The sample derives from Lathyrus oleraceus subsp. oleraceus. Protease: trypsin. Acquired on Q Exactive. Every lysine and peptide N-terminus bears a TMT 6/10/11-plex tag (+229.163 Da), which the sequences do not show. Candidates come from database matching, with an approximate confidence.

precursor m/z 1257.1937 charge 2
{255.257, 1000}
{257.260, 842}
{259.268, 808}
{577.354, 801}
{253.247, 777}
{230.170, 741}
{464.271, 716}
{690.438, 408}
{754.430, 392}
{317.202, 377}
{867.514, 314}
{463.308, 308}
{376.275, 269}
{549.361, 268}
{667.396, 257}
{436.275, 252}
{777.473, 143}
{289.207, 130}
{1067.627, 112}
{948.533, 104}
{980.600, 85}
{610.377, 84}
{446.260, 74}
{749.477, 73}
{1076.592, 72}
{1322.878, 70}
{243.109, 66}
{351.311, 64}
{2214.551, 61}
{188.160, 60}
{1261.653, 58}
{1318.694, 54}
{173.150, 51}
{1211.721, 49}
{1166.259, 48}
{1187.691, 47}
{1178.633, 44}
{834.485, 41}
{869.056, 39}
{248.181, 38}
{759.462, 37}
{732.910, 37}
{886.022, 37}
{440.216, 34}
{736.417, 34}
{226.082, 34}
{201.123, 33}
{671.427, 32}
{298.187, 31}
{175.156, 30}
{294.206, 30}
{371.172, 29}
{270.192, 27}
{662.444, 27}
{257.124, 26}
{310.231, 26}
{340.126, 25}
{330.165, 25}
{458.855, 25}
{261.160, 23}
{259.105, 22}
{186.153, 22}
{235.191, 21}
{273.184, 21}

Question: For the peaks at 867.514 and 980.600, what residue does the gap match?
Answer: They sit 113.086 apart, and that matches leucine or isoleucine (L/I) (residue mass 113.084).

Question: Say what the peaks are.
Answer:
y1 +K 376.275
y2 +S 463.308
y3 +F 610.377
y4 +G 667.396
y5 +S 754.430
y6 +L 867.514
y7 +I 980.600
y8 +S 1067.627
b1 +S 317.202
b2 +F 464.271
b3 +L 577.354
b4 +L 690.438
b5 +S 777.473
b6 +G 834.485
b7 +N 948.533
b8 +Q 1076.592
b10 +NQ 1318.694
y5-H2O 736.417
b2-H2O 446.260
b5-H2O 759.462
a1 289.207
a2 436.275
a3 549.361
a4 662.444
a5 749.477
internal LS 201.123
internal NQ 243.109
internal QQ 257.124
internal SGN 259.105
internal FL 261.160
tag ion 230.170

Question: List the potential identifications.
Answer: SFLLSGNQNQQSILSGFSK, very strong, 99%

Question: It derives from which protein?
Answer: Cupin type-1 domain-containing protein (KIW84_050650, A0A9D5AEW2, Pisum sativum), residues 161 to 179 (other genes whose proteins hold it: 3).

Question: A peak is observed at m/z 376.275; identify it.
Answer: The peak at m/z 376.275 is y1: the last residue (K), charge 1+.

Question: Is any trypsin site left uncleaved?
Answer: The peptide contains none.

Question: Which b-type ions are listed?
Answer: b1, b2, b3, b4, b5, b6, b7, b8 and b10.